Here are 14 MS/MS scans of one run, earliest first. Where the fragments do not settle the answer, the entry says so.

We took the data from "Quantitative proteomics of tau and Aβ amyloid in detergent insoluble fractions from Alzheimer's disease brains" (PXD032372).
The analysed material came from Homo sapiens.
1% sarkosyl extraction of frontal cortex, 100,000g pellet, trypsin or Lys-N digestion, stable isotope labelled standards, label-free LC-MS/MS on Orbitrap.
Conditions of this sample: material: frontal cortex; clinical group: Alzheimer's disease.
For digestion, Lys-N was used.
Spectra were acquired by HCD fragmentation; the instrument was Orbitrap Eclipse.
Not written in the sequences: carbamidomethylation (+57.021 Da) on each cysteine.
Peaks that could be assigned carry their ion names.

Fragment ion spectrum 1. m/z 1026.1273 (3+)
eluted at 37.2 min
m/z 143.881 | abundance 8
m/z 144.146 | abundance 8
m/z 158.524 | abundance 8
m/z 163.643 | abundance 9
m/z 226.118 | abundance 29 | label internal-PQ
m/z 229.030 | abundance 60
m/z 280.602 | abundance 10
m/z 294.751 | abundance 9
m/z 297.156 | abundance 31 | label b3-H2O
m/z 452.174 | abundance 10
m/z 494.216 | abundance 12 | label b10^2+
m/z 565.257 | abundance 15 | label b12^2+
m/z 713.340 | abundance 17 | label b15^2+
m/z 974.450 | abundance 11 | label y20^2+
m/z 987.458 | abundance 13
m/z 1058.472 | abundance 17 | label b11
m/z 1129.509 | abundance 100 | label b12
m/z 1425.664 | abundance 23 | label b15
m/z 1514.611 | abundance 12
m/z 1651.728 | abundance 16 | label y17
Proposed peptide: KGEGDAATEQAAPQAPASSEEKAGSAETESAT
How sure: 60%

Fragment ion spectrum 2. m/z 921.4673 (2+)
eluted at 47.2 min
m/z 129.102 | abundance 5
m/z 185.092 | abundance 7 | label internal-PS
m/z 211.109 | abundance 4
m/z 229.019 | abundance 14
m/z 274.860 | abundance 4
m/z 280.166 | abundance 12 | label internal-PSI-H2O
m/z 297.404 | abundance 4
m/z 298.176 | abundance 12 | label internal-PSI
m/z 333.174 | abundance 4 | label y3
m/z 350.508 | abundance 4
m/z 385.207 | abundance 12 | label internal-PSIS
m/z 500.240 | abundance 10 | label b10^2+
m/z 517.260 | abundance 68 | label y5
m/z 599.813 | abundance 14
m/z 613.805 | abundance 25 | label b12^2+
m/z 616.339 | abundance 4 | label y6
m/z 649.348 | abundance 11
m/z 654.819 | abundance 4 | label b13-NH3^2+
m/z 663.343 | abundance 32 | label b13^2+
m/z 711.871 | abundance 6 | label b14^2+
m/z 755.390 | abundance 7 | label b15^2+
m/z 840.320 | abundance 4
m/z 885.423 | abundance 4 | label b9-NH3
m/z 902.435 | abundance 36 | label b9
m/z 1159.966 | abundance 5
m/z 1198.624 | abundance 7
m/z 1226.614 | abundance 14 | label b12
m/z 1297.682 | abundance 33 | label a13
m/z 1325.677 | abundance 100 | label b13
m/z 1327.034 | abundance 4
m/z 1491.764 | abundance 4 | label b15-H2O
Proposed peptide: KGASGTREDPNLVPSISN
How sure: 90%

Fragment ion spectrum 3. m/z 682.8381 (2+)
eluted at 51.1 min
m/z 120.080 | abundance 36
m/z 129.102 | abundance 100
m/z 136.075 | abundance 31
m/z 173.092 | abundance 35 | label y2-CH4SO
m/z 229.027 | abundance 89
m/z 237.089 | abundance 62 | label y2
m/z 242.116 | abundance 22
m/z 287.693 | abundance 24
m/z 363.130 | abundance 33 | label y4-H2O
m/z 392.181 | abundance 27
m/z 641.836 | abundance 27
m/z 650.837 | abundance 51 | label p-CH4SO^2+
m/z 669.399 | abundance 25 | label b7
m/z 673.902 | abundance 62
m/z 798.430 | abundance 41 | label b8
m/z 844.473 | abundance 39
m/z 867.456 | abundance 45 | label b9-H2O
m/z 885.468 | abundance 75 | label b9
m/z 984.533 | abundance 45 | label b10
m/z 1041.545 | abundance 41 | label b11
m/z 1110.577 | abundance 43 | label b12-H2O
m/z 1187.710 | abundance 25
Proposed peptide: KGILAADESVGSM[Oxidation]A
How sure: 90%

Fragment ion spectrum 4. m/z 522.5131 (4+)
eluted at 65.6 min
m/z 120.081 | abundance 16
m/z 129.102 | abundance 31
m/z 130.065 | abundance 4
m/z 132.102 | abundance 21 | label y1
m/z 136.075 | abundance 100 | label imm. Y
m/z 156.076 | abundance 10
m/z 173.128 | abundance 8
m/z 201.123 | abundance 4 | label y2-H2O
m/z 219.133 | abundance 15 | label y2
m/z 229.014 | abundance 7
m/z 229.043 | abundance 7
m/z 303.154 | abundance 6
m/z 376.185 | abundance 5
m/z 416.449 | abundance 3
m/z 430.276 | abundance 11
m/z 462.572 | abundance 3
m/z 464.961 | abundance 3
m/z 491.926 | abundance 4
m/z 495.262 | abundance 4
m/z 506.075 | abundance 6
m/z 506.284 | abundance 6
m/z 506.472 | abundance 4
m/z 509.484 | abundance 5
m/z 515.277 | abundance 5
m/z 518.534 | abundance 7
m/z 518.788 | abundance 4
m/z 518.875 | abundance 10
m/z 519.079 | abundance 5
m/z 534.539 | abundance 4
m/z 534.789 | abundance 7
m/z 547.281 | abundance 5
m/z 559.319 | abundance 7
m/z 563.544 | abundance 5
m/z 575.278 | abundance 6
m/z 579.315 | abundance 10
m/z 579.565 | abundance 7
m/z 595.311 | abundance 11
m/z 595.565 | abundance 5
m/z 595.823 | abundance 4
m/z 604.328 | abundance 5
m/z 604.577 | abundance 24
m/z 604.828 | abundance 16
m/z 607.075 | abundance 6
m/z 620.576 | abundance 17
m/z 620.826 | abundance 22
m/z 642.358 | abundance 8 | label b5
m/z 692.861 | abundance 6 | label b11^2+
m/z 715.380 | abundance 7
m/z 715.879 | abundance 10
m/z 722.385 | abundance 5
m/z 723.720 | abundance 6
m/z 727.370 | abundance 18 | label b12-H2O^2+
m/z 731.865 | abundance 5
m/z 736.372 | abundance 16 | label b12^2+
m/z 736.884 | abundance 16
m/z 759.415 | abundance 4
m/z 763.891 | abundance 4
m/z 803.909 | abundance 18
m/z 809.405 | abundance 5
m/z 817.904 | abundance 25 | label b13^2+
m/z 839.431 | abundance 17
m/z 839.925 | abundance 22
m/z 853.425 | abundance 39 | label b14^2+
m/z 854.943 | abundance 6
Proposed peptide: KERIDTRNELESYAYSL
How sure: 90%

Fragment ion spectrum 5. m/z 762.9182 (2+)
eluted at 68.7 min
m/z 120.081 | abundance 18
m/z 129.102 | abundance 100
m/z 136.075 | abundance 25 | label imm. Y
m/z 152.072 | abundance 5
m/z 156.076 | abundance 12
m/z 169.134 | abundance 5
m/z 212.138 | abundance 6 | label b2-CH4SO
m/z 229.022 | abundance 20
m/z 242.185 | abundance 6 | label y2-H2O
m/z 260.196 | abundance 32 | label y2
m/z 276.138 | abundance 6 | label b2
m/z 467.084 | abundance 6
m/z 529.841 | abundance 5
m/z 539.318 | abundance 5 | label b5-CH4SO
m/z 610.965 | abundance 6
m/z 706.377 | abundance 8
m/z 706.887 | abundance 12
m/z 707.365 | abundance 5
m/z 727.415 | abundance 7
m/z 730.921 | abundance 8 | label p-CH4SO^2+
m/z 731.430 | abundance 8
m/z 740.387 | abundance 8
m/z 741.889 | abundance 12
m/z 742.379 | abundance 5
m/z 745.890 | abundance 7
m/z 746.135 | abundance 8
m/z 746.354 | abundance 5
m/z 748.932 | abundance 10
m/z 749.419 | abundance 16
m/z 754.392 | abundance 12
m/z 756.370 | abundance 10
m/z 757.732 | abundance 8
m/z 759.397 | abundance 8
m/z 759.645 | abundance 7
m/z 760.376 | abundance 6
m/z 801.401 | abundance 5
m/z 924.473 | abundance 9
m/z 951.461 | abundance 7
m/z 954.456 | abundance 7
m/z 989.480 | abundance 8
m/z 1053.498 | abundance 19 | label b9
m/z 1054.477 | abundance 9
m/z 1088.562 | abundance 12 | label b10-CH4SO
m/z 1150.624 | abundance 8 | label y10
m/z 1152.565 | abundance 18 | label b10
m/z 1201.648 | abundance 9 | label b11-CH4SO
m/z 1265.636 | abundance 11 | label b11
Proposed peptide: KM[Oxidation]VVESAYEVIKL
How sure: 90%

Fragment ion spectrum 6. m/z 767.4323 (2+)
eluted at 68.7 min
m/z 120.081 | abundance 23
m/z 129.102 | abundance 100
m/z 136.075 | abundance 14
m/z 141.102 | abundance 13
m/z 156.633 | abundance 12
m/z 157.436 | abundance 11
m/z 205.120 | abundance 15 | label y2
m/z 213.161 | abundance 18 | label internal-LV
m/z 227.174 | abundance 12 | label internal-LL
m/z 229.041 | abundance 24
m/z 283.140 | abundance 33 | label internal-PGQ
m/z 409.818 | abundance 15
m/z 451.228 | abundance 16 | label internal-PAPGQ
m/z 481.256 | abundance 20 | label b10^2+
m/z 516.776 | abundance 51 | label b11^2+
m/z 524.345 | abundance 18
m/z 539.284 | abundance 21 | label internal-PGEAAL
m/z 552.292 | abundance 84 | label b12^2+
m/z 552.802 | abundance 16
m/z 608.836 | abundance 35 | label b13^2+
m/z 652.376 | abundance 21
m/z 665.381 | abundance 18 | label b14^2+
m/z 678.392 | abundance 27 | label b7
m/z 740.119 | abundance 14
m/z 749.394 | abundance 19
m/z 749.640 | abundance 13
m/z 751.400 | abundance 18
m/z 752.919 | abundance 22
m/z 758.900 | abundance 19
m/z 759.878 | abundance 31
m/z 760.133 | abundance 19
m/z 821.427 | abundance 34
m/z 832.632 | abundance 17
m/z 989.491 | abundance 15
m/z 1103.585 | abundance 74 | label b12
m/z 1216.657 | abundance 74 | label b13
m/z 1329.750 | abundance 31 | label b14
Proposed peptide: KVPAPGQPGEAALLVS
How sure: 90%

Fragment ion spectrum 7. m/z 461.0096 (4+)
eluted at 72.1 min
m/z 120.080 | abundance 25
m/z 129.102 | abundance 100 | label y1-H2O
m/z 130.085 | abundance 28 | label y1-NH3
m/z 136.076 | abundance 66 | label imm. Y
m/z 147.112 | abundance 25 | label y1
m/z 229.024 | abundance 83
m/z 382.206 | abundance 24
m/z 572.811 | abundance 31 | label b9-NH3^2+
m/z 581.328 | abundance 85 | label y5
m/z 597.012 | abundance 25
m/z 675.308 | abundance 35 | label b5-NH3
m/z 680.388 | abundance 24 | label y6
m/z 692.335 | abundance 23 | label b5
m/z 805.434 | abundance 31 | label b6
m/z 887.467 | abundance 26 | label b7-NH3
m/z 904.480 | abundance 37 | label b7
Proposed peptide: KRYDEIVKEVSAYIK
How sure: 90%

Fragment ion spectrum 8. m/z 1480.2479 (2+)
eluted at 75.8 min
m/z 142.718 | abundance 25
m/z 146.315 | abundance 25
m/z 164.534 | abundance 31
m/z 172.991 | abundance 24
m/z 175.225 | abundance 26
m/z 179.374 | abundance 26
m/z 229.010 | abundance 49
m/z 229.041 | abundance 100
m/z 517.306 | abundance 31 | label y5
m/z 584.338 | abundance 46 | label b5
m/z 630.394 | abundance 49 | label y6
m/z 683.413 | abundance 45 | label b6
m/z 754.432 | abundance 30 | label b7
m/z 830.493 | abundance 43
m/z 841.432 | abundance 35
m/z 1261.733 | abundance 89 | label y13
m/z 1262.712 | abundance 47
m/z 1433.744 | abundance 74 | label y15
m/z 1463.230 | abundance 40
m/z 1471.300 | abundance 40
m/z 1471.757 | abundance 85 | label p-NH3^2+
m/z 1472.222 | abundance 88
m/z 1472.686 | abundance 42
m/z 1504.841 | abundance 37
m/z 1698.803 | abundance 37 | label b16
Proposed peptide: KLVQDVANNTNEEAGDGTTTATVLARSIA
How sure: 90%

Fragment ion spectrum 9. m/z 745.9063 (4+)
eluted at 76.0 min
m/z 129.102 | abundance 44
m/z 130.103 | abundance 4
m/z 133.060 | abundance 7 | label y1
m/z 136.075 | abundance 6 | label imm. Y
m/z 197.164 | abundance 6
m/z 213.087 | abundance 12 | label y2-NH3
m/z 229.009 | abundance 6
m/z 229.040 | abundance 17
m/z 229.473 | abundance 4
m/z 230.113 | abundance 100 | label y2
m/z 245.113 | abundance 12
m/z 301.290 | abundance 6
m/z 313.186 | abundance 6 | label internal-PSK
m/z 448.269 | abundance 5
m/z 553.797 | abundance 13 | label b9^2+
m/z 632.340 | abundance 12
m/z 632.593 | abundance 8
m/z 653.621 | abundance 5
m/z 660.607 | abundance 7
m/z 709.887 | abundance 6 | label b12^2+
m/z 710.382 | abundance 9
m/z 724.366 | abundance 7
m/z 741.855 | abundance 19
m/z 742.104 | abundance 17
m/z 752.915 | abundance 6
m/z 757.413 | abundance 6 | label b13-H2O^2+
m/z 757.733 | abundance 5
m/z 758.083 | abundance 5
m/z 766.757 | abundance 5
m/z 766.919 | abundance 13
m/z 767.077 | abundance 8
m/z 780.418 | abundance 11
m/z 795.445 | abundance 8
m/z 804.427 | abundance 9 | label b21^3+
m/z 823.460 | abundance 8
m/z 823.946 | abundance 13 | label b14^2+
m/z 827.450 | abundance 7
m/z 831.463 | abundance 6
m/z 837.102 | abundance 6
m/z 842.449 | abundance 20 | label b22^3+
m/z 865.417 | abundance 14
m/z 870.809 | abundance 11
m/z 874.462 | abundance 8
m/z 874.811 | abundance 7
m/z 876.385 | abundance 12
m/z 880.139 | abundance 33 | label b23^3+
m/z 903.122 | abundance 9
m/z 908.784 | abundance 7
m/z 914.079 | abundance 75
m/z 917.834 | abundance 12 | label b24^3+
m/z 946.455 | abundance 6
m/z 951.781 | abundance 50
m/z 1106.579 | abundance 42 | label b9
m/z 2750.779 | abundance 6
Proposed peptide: KIRYESLTDPSKLDSGKELHINLIPN
How sure: 90%

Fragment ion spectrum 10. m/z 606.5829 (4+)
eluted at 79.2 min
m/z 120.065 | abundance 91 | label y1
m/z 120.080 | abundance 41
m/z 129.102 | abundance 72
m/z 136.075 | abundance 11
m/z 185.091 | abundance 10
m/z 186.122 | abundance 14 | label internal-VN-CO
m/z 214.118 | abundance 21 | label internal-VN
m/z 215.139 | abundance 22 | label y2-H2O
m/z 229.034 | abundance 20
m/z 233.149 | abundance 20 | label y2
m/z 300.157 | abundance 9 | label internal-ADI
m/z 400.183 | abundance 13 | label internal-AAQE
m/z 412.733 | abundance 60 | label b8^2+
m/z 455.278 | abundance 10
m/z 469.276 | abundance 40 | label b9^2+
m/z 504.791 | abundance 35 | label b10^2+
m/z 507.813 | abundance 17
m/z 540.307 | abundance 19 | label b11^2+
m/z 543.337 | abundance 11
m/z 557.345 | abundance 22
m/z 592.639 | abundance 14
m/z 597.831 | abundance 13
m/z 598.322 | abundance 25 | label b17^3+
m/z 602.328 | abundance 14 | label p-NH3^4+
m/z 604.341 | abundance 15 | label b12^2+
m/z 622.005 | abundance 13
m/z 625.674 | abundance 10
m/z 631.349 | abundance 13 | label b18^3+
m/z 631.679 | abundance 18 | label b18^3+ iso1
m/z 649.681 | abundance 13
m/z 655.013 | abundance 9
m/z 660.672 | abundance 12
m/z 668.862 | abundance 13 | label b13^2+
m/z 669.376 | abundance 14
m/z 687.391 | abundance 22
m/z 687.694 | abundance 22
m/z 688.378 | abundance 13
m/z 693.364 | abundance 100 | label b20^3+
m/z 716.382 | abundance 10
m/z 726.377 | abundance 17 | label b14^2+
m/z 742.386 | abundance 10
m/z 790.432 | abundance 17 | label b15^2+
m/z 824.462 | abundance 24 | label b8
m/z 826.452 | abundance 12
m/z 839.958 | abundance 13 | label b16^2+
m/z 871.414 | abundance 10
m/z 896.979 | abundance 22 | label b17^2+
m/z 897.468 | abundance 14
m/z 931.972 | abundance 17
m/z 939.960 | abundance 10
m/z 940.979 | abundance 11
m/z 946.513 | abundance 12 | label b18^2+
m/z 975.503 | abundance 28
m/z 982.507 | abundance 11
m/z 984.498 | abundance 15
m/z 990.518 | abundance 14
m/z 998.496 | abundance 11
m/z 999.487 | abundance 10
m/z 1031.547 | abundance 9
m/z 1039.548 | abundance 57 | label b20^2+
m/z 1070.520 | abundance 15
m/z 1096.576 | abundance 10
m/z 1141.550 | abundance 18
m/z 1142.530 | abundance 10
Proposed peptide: KSGLTSLHLAAQEDKVNVADILT
How sure: 99%

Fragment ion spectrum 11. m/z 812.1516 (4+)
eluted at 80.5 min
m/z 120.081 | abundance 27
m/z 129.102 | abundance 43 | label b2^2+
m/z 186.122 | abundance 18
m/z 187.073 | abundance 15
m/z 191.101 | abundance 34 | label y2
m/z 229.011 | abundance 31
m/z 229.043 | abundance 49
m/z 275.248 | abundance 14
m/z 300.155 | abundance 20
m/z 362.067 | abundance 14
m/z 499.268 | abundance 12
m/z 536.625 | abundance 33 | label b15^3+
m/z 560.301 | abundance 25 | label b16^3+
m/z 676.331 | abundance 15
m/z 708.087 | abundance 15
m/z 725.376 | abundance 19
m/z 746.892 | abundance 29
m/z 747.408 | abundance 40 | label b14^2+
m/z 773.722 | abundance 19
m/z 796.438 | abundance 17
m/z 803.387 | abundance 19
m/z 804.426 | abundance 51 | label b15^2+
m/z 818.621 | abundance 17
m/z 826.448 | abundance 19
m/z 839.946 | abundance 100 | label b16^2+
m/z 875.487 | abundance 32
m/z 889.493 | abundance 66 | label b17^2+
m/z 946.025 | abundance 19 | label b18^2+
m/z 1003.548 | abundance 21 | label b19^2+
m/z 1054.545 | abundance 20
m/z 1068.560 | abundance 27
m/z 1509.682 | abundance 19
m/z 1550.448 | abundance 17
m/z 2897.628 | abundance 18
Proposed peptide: KKPRPTRAEGSDVANAVLDGADCIM[Oxidation]LSGETA
How sure: 90%

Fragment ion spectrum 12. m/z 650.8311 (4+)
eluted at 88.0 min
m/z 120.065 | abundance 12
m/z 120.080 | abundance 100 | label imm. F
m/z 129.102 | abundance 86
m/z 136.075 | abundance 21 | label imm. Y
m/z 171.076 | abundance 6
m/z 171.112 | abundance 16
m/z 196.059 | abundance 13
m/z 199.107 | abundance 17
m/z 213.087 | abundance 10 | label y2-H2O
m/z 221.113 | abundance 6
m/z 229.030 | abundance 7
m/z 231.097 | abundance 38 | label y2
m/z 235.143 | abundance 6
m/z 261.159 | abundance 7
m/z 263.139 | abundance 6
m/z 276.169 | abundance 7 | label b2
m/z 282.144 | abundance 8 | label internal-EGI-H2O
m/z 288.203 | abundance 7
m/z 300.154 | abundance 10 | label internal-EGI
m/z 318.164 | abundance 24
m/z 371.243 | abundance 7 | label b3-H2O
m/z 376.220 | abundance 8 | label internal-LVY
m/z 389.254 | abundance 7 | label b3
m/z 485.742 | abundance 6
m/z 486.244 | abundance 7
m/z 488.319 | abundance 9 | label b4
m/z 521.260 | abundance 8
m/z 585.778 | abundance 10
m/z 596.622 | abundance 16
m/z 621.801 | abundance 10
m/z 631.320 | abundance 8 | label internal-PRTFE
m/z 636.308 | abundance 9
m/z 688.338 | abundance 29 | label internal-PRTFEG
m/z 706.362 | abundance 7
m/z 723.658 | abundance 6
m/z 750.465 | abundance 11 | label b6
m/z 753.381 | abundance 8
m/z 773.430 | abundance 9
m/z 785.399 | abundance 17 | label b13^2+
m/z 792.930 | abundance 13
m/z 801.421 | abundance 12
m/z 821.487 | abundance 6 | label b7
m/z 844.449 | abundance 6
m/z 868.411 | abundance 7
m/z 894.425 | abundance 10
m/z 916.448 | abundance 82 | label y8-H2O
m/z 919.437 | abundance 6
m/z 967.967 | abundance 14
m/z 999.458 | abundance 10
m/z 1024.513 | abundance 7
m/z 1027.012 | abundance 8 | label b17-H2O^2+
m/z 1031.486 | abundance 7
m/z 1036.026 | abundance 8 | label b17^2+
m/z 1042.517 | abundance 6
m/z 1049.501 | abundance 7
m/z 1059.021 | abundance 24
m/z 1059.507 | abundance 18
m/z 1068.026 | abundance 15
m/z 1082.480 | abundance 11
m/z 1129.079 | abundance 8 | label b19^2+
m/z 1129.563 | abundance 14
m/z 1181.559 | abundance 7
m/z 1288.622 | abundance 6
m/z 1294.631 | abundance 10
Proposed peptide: KFLVYVANFDEKDPRTFEGIDP
How sure: 90%

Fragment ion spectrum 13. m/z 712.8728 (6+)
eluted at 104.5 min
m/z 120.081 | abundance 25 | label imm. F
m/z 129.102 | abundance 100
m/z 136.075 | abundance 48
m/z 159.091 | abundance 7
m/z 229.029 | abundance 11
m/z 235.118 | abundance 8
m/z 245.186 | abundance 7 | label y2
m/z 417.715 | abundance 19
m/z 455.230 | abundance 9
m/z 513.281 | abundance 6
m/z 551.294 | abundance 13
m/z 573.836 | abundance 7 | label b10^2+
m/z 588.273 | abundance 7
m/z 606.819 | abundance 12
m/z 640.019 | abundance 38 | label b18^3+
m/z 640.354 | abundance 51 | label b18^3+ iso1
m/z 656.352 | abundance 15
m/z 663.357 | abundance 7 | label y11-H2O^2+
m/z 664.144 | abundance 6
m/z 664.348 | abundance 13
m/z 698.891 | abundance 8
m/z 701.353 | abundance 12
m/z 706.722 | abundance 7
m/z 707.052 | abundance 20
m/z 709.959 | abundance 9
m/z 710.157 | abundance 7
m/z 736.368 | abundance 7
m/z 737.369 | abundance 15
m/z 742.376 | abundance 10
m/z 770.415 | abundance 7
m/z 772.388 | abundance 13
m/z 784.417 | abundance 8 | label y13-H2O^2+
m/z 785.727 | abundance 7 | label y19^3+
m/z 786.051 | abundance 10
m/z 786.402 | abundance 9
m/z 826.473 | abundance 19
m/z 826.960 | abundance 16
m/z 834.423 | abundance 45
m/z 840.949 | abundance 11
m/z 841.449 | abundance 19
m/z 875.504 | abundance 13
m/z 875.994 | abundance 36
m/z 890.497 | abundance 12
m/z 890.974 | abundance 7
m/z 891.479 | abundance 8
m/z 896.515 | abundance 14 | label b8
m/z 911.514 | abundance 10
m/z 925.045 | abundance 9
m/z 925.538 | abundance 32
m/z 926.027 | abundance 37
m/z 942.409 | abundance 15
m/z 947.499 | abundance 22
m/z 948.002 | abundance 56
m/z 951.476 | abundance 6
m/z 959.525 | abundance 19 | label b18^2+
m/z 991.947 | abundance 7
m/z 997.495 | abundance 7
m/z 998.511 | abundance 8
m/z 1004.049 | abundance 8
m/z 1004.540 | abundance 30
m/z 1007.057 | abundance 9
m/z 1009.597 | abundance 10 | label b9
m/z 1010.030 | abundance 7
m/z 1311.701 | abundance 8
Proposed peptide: KLNQALLDLHALGSARTDPHLCDFLETHFLDEEVKLI
How sure: 60%

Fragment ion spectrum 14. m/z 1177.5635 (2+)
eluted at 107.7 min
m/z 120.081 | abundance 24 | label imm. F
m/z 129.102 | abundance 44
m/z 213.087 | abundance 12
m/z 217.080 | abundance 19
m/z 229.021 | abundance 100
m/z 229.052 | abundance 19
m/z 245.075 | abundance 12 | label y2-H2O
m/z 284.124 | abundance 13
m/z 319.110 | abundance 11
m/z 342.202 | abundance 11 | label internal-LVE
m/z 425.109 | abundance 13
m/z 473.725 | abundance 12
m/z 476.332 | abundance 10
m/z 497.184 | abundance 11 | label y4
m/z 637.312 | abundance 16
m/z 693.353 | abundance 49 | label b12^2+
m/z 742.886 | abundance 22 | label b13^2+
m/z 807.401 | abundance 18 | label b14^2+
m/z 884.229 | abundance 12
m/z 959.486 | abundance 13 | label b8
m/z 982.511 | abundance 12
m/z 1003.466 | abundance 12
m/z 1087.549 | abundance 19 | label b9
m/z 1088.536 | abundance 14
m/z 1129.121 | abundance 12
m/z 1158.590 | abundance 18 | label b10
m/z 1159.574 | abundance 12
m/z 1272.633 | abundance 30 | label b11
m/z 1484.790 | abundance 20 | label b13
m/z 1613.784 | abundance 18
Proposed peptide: KLVESECLQANLVEMLFSED
How sure: 90%